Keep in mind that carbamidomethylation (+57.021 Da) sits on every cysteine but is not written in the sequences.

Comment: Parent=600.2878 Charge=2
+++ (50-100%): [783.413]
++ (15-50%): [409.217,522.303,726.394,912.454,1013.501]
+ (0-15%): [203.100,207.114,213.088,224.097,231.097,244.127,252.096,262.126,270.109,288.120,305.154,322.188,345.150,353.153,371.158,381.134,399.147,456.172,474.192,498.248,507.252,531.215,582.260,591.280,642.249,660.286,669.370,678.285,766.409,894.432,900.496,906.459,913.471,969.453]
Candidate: GETEGGFISFR - 99%
Modifications: none
Elemental formula: C53H78N14O18
Calculated mass: 1198.5619 Da
Explained intensity: 85%
Bonds covered: 8 of 10
Measured neutral mass: 1198.561 Da
Stretches of unproven order: G1-E2, F10-R11
Fragment annotation: internal-ET-H2O at 213.09; internal-ET at 231.10; b3-H2O at 270.11; b3 at 288.12; y2 at 322.19; b4-H2O at 399.15; y3 at 409.22; b5-H2O at 456.17; b5 at 474.19; y9-H2O++ at 498.25; y9++ at 507.25; y4 at 522.30; parent-H2O++ at 591.28; y5 at 669.37; b7 at 678.29; y6 at 726.39; y7 at 783.41; y8-H2O at 894.43; y8 at 912.45; y9 at 1013.50

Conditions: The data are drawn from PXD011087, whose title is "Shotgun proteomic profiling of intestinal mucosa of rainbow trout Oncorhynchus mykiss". The sample was obtained from Oncorhynchus mykiss. Sample conditions: material: posterior intestinal mucosa; treatment: Yersinia ruckeri biotype 1 (CSF007-82) bath exposure; time: 3 days post exposure; extract: FASP tryptic digest. Enzyme used for proteolysis: trypsin. The data come from TripleTOF 5600.